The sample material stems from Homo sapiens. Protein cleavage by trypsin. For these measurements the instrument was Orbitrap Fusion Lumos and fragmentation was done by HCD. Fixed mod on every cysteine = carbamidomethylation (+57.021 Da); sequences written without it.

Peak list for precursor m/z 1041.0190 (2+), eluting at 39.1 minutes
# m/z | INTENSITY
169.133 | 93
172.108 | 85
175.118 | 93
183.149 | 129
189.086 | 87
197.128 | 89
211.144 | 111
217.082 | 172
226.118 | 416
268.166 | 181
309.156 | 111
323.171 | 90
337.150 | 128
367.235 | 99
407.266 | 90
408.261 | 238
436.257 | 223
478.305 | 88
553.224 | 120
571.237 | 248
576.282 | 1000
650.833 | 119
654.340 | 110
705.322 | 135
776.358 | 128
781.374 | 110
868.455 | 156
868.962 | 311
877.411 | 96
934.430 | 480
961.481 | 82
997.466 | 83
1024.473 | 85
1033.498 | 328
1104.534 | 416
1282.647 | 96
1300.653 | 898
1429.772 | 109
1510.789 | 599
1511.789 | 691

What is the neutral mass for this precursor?
By the relation M = (m/z − 1.00728) × 2, M is 2080.023 Da.

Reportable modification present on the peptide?
No modification to report.

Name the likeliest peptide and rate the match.
SEEPGAPLPVAVGTAEPGGSMK (prob. 99%)

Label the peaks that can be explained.
169.133 = internal-PV-CO; 183.149 = internal-PL-CO; 189.086 = a2; 197.128 = internal-PV; 211.144 = internal-PL; 217.082 = b2; 226.118 = internal-PGA; 268.166 = internal-PVA; 323.171 = internal-PGAP; 367.235 = internal-PVAV; 407.266 = internal-PLPV; 436.257 = internal-PGAPL; 478.305 = internal-PLPVA; 553.224 = b6-H2O; 571.237 = b6; 576.282 = y6; 650.833 = y14²⁺; 705.322 = y7; 776.358 = y8; 781.374 = b8; 868.455 = y19²⁺; 868.962 = y19²⁺ 13C; 877.411 = y9; 934.430 = y10; 1033.498 = y11; 1104.534 = y12; 1282.647 = y14-H2O; 1300.653 = y14; 1510.789 = y16; 1511.789 = y16 13C

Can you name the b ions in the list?
b2, b6 and b8.

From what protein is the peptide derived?
Smoothelin (SMTN, P53814), residues 437 to 458.